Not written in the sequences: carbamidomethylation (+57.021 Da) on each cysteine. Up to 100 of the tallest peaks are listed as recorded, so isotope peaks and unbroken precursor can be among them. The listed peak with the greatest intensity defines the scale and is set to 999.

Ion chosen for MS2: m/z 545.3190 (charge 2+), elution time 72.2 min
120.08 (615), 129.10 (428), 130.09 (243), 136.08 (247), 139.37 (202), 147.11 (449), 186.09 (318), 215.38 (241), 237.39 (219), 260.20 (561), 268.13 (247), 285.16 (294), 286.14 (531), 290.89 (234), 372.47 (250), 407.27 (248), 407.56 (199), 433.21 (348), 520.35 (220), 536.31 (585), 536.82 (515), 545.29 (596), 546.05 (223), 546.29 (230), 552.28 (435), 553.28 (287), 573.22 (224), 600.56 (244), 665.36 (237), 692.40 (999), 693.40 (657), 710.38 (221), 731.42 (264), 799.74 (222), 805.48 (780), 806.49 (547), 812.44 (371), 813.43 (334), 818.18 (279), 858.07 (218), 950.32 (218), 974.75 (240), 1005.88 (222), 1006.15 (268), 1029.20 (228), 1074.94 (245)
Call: QGVLGDLFLK (confident)
Mods: none
Elemental formula: C51H84N12O14
Error: +0.4 ppm
Bond coverage: 7 of 9
Taxon: Mus musculus
Precursor neutral mass: 1088.623 Da
Fragment matches:
y6	692.40
y7	805.48
y6 isotope	693.40
imm F	120.08
p-H2O++	536.31
y2	260.20
y7 isotope	806.49
int. LGD	286.14
p-H2O++ isotope	536.82
y1	147.11
b6-H2O	552.28
y1-H2O	129.10
b8-H2O	812.44
int. GDLF	433.21
b2	186.09
b3	285.16
b6-H2O isotope	553.28
y3	407.27
b3-NH3	268.13
y1-NH3	130.09
b7-H2O	665.36
y4	520.35

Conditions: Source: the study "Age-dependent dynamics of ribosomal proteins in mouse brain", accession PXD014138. In terms of species, the sample is from Mus musculus. Experimental condition: strain: CD-1 IGS. Peptides were generated by digestion with trypsin. Run on Orbitrap Fusion.